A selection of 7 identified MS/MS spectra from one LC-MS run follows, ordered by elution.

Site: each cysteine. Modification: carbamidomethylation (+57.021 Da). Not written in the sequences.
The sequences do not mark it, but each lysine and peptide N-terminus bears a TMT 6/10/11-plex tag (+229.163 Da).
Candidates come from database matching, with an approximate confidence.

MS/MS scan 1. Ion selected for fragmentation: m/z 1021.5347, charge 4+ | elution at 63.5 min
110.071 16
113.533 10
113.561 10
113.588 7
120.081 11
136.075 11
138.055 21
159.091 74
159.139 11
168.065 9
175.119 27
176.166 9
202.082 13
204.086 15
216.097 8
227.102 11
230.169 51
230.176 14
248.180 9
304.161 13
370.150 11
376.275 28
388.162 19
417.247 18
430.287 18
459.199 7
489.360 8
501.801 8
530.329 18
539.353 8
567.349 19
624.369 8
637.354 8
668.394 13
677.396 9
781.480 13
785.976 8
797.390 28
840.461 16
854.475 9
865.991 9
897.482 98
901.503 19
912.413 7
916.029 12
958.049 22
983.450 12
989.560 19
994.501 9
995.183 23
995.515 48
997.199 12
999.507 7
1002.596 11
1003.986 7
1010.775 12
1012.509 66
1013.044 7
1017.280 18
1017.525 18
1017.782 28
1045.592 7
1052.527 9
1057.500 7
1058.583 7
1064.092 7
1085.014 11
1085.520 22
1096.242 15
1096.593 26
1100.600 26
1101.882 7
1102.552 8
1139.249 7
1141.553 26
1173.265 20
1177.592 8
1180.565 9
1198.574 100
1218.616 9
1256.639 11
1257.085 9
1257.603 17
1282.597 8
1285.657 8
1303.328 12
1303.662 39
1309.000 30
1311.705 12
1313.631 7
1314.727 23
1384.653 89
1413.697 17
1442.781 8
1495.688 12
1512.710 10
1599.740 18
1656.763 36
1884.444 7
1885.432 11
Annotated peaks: 376.275 (y1 +K) | 637.354 (y3 +CT) | 797.390 (y4 +C) | 912.413 (y5 +D) | 983.450 (y6 +A) | 1282.597 (y9 +GEL) | 1085.014 (y16++) | 1141.553 (y17++ +I) | 1257.085 (y19++ +CA) | 1313.631 (y20++ +L) | 995.183 (y21+++ +K) | 1052.527 (y23+++ +GD) | 1139.249 (y25+++ +LF) | 1218.616 (y27+++ +HT) | 430.287 (b2 +SL) | 567.349 (b3 +H) | 668.394 (b4 +T) | 781.480 (b5 +L) | 1100.600 (b8 +FGD) | 785.976 (b10++ +KL) | 865.991 (b11++ +C) | 901.503 (b12++ +A) | 958.049 (b13++ +I) | 1096.242 (b25+++) | 539.353 (a3) | 1017.280 (prec-NH3++++) | 110.071 (imm H) | 120.081 (imm F) | 136.075 (imm Y) | 230.169 (tag ion) | 995.515 (y21+++ 13C) | 1017.525 (prec-NH3++++ 13C) | 1017.782 (prec-NH3++++ 13C2) | 1085.520 (y16++ 13C)
Peptide candidates:
- SLHTLFGDKLCAIPNLRENYGELADCCTK (0.99)
Elemental formula: C169[13C]12H291N44[15N]3O53S3 | Precursor error: +2.5 ppm | Protein match: Albumin (Alb, P07724) | Observed mass: 4082.110 Da

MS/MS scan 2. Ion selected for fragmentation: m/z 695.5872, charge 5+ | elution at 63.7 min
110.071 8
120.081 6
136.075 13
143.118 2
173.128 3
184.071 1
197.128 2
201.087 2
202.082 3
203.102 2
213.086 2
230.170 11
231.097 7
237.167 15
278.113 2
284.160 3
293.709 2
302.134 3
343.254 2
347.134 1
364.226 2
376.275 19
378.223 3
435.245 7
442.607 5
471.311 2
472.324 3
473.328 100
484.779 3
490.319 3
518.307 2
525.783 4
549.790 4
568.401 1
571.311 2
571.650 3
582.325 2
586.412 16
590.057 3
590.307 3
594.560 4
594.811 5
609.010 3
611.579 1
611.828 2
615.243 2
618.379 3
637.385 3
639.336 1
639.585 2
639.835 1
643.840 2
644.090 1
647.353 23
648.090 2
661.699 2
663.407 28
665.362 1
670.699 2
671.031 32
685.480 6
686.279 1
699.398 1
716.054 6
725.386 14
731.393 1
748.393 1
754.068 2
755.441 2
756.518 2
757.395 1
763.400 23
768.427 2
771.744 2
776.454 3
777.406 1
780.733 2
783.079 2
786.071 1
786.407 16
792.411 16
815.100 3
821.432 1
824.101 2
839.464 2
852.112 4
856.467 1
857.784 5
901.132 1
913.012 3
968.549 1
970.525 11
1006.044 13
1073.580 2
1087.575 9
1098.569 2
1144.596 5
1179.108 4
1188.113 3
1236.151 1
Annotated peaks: 376.275 (y1 +K) | 473.328 (y2 +P) | 237.167 (y2++) | 586.412 (y3 +L) | 293.709 (y3++) | 685.480 (y4 +V) | 756.518 (y5 +A) | 343.254 (b1 +I) | 471.311 (b2 +Q) | 618.379 (b3 +F) | 755.441 (b4 +H) | 378.223 (b4++) | 435.245 (b5++ +N) | 968.549 (b6 +V) | 484.779 (b6++) | 663.407 (b7++ +K) | 442.607 (b7+++) | 776.454 (b9++ +PE) | 856.467 (b10++ +C) | 571.311 (b10+++) | 913.012 (b11++ +L) | 609.010 (b11+++) | 970.525 (b12++ +D) | 647.353 (b12+++) | 1006.044 (b13++ +A) | 671.031 (b13+++) | 1087.575 (b14++ +Y) | 725.386 (b14+++) | 1144.596 (b15++ +N) | 763.400 (b15+++) | 1188.113 (b16++ +S) | 792.411 (b16+++) | 568.401 (y3-H2O) | 1179.108 (b16-H2O++) | 1236.151 (b17-NH3++) | 184.071 (internal NS-H2O) | 201.087 (internal EA) | 202.082 (internal NS) | 203.102 (internal TE-CO) | 213.086 (internal TE-H2O) | 231.097 (internal TE) | 278.113 (internal YN) | 302.134 (internal TEA) | 615.243 (internal PECLD) | 686.279 (internal PECLDA) | 110.071 (imm H) | 120.081 (imm F) | 136.075 (imm Y) | 230.170 (tag ion) | 571.650 (b10+++ 13C)
Peptide candidates:
- IQFHNVKPECLDAYNSLTEAVLPK (0.99)
Elemental formula: C149[13C]12H256N35[15N]3O44S | Precursor error: -0.0 ppm | Protein match: Protein NipSnap homolog 1 (Nipsnap1, O55125) | Observed mass: 3472.900 Da

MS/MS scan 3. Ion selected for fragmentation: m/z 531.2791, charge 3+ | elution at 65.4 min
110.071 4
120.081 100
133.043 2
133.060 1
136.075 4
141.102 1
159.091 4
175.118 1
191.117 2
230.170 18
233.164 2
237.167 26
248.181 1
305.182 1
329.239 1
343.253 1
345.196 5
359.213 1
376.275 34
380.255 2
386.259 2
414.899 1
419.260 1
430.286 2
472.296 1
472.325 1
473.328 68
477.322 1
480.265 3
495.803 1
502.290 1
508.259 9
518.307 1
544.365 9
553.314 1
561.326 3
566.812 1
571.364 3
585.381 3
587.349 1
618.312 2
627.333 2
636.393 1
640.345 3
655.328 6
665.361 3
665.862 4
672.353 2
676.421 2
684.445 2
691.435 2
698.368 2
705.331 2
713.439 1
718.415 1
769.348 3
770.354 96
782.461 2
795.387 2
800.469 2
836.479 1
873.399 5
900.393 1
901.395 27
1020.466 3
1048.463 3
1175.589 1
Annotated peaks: 376.275 (y1 +K) | 473.328 (y2 +P) | 237.167 (y2++) | 544.365 (y3 +A) | 691.435 (y4 +F) | 345.196 (b1 +D) | 508.259 (b2 +Y) | 655.328 (b3 +F) | 770.354 (b4 +D) | 901.395 (b5 +M) | 1048.463 (b6 +F) | 480.265 (a2) | 627.333 (a3) | 873.399 (a5) | 1020.466 (a6) | 120.081 (imm F) | 136.075 (imm Y) | 230.170 (tag ion)
Peptide candidates:
- DYFDMFAPK (0.99)
Elemental formula: C70[13C]8H112N12[15N]2O19S | Precursor error: -0.2 ppm | Protein match: Paxillin (Pxn, Q8VI36) | Observed mass: 1590.815 Da

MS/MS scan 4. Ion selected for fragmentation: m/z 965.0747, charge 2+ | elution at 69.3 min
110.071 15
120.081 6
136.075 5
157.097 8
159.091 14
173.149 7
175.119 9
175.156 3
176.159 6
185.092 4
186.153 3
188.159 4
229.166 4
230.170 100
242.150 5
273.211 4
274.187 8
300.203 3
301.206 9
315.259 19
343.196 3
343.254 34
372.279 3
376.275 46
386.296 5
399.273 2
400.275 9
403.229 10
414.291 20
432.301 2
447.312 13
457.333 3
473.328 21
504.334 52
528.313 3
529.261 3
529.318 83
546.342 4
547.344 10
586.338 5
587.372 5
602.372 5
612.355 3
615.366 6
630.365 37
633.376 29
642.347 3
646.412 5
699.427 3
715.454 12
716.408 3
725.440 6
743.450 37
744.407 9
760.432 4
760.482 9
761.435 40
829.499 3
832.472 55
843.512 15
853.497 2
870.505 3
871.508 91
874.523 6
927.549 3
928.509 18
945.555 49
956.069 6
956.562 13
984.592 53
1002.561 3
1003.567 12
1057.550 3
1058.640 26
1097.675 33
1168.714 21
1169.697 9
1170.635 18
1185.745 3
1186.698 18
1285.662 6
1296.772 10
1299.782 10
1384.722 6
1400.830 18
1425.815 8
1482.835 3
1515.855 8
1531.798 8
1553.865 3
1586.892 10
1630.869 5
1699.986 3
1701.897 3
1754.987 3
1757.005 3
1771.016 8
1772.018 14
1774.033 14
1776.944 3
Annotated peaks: 376.275 (y1 +K) | 447.312 (y2 +A) | 504.334 (y3 +G) | 633.376 (y4 +E) | 761.435 (y5 +Q) | 832.472 (y6 +A) | 945.555 (y7 +L) | 1058.640 (y8 +I) | 1186.698 (y9 +Q) | 1299.782 (y10 +L) | 1400.830 (y11 +T) | 1515.855 (y12 +D) | 1586.892 (y13 +A) | 343.254 (b1 +L) | 414.291 (b2 +A) | 529.318 (b3 +D) | 630.365 (b4 +T) | 743.450 (b5 +L) | 871.508 (b6 +Q) | 984.592 (b7 +I) | 1097.675 (b8 +L) | 1168.714 (b9 +A) | 1296.772 (b10 +Q) | 1425.815 (b11 +E) | 1482.835 (b12 +G) | 1553.865 (b13 +A) | 615.366 (y4-H2O) | 744.407 (y5-NH3) | 927.549 (y7-H2O) | 612.355 (b4-H2O) | 725.440 (b5-H2O) | 853.497 (b6-H2O) | 315.259 (a1) | 386.296 (a2) | 602.372 (a4) | 715.454 (a5) | 843.512 (a6) | 956.069 (prec-H2O++) | 956.562 (prec-NH3++) | 242.150 (internal LQ) | 343.196 (internal TLQ) | 230.170 (tag ion)
Peptide candidates:
- LADTLQILAQEGAK (0.99)
Elemental formula: C80[13C]8H151N19[15N]2O26 | Precursor error: +0.0 ppm | Protein match: Glutathione hydrolase 1 proenzyme (Ggt1, Q60928) | Observed mass: 1928.135 Da
Probably mixed in: AVFVDLEPTVIDEVR, charge 2, m/z 966.04; its peaks: 175.119 (y1) | 274.187 (y2) | 400.275 (b2) | 403.229 (y3) | 547.344 (b3) | 646.412 (b4) | 874.523 (b6) | 928.509 (y8) | 1003.567 (b7) | 1057.550 (y9) | 1170.635 (y10) | 1285.662 (y11) | 1384.722 (y12) | 1531.798 (y13) | 1630.869 (y14)

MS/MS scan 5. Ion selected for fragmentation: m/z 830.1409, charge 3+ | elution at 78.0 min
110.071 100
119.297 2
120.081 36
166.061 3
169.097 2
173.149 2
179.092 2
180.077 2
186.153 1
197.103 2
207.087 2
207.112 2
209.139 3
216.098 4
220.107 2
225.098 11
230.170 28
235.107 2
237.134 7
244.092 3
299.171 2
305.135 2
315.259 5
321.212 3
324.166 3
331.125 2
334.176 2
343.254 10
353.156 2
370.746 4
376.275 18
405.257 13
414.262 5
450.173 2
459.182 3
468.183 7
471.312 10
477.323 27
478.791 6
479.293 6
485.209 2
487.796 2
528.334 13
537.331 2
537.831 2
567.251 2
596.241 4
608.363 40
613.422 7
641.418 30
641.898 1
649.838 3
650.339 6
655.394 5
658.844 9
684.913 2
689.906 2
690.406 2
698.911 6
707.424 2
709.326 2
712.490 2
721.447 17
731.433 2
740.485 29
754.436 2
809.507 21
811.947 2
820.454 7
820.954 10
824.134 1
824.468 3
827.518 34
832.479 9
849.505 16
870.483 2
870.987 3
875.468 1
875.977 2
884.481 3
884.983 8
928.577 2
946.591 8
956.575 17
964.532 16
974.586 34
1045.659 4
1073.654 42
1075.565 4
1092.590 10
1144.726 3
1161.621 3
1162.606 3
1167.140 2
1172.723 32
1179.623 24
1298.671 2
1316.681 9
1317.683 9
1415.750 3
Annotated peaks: 376.275 (y1 +K) | 477.323 (y2 +T) | 608.363 (y3 +M) | 721.447 (y4 +I) | 849.505 (y5 +Q) | 964.532 (y6 +D) | 1092.590 (y7 +Q) | 1179.623 (y8 +S) | 1316.681 (y9 +H) | 658.844 (y9++) | 1415.750 (y10 +V) | 343.254 (b1 +L) | 471.312 (b2 +Q) | 528.334 (b3 +G) | 641.418 (b4 +L) | 740.485 (b5 +V) | 827.518 (b6 +S) | 974.586 (b7 +F) | 1073.654 (b8 +V) | 1172.723 (b9 +V) | 655.394 (b10++ +H) | 698.911 (b11++ +S) | 820.454 (b13++ +QD) | 884.481 (b14++ +Q) | 832.479 (y5-NH3) | 1075.565 (y7-NH3) | 1161.621 (y8-H2O) | 1162.606 (y8-NH3) | 1298.671 (y9-H2O) | 649.838 (y9-H2O++) | 809.507 (b6-H2O) | 956.575 (b7-H2O) | 689.906 (b11-H2O++) | 811.947 (b13-NH3++) | 875.468 (b14-H2O++) | 875.977 (b14-NH3++) | 315.259 (a1) | 613.422 (a4) | 712.490 (a5) | 946.591 (a7) | 1045.659 (a8) | 1144.726 (a9) | 824.134 (prec-H2O+++) | 824.468 (prec-NH3+++) | 197.103 (internal HS-CO) | 207.087 (internal HS-H2O) | 207.112 (internal SF-CO) | 209.139 (internal VH-CO) | 216.098 (internal SQ) | 225.098 (internal HS) | 235.107 (internal SF) | 237.134 (internal VH) | 244.092 (internal QD) | 299.171 (internal QGL) | 324.166 (internal VHS) | 331.125 (internal SQD) | 334.176 (internal VSF) | 353.156 (internal HSQ) | 459.182 (internal SQDQ) | 468.183 (internal HSQD) | 110.071 (imm H) | 120.081 (imm F) | 230.170 (tag ion) | 690.406 (b11-H2O++ 13C) | 820.954 (b13++ 13C) | 1317.683 (y9 13C)
Peptide candidates:
- LQGLVSFVVHSQDQIMTK (0.99)
Elemental formula: C106[13C]8H188N26[15N]2O31S | Precursor error: +3.4 ppm | Protein match: Glycine N-acyltransferase (Glyat, Q91XE0) | Observed mass: 2487.401 Da

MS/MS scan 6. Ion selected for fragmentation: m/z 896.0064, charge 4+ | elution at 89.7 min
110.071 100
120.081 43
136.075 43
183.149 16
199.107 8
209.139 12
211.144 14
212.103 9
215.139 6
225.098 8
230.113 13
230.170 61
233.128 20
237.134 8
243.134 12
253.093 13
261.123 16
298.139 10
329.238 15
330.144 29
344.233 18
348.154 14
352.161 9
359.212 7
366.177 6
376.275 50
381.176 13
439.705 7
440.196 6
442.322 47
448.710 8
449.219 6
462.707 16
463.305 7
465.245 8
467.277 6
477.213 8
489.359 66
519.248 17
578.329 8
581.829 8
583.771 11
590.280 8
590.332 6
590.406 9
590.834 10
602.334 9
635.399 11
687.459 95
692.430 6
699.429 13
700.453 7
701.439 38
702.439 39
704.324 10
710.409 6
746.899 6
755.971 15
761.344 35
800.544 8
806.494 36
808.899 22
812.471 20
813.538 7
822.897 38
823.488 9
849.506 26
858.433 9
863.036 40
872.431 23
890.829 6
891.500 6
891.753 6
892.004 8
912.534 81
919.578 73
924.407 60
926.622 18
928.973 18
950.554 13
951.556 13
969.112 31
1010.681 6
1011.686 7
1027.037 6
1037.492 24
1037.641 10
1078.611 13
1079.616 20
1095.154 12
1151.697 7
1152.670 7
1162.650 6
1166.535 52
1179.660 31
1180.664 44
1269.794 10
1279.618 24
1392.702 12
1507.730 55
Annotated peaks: 376.275 (y1 +K) | 489.359 (y2 +L) | 701.439 (y4 +PD) | 912.534 (y6 +PN) | 1269.794 (y7 +K) | 635.399 (y7++) | 699.429 (y8++ +Q) | 755.971 (y9++ +L) | 806.494 (y10++ +T) | 863.036 (y11++ +L) | 919.578 (y12++ +L) | 969.112 (y13++ +V) | 1037.641 (y14++ +H) | 1095.154 (y15++ +D) | 1151.697 (y16++ +L) | 359.212 (b1 +E) | 519.248 (b2 +C) | 590.280 (b3 +A) | 704.324 (b4 +N) | 761.344 (b5 +G) | 924.407 (b6 +Y) | 1037.492 (b7 +L) | 1166.535 (b8 +E) | 1279.618 (b9 +L) | 1392.702 (b10 +L) | 1507.730 (b11 +D) | 822.897 (b12++ +H) | 872.431 (b13++ +V) | 928.973 (b14++ +L) | 1027.037 (b16-H2O++) | 891.500 (prec-H2O++++) | 891.753 (prec-NH3++++) | 209.139 (internal HV-CO) | 212.103 (internal PN) | 215.139 (internal LT) | 225.098 (internal DH-CO) | 237.134 (internal HV) | 243.134 (internal LE) | 253.093 (internal DH) | 352.161 (internal DHV) | 366.177 (internal LDH) | 463.305 (internal HVLL) | 465.245 (internal LDHV) | 700.453 (internal TLQK) | 110.071 (imm H) | 136.075 (imm Y) | 230.170 (tag ion) | 892.004 (prec-NH3++++ 13C)
Peptide candidates:
- ECANGYLELLDHVLLTLQKPNPDLK (0.99)
Elemental formula: C153[13C]12H269N36[15N]3O46S | Precursor error: +0.6 ppm | Protein match: Talin-1 (Tln1, P26039) | Observed mass: 3579.996 Da
Probably mixed in: VIPYFTQTPYSFLPLPTIK, charge 3, m/z 895.19; its peaks: 442.322 (b2) | 590.406 (y3) | 687.459 (y4) | 702.439 (b4) | 800.544 (y5) | 849.506 (b5) | 950.554 (b6) | 1010.681 (y7) | 1078.611 (b7) | 1179.660 (b8)

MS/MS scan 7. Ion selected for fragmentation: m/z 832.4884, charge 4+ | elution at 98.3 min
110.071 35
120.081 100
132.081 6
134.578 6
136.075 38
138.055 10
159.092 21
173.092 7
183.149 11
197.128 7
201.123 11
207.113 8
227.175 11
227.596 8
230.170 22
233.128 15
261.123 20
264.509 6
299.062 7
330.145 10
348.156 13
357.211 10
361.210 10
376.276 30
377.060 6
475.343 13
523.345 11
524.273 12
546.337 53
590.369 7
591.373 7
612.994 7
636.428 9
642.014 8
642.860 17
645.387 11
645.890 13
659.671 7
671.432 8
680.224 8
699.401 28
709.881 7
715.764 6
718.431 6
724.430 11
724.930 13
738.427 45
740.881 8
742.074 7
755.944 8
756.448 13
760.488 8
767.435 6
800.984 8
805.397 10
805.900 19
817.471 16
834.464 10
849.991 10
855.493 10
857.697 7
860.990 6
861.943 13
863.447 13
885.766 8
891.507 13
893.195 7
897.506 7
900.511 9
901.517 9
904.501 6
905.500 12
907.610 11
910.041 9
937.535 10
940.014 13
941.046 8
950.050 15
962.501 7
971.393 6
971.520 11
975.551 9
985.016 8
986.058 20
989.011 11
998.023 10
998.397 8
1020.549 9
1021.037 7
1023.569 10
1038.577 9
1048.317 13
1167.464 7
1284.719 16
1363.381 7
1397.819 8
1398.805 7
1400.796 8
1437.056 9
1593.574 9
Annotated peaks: 376.276 (y1 +K) | 523.345 (y2 +F) | 636.428 (y3 +L) | 849.991 (b11++) | 900.511 (b12++ +T) | 950.050 (b13++ +V) | 755.944 (y11-NH3++) | 1284.719 (y18-H2O++) | 891.507 (b12-H2O++) | 941.046 (b13-H2O++) | 120.081 (imm F) | 136.075 (imm Y) | 230.170 (tag ion) | 756.448 (y11-NH3++ 13C)
Peptide candidates:
- IVEAVKELDQDTVFALANYILFK (0.90)
Elemental formula: C148[13C]12H255N30[15N]3O42 | Precursor error: +3.0 ppm | Observed mass: 3325.924 Da

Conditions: The sample is from Mus musculus. Conditions of this sample: strain: C57BL/6N; sex: male and female mixed in TMT set. The peptides come from proteins digested with trypsin. Precursors were fragmented using HCD; instrument: Orbitrap Exploris 240.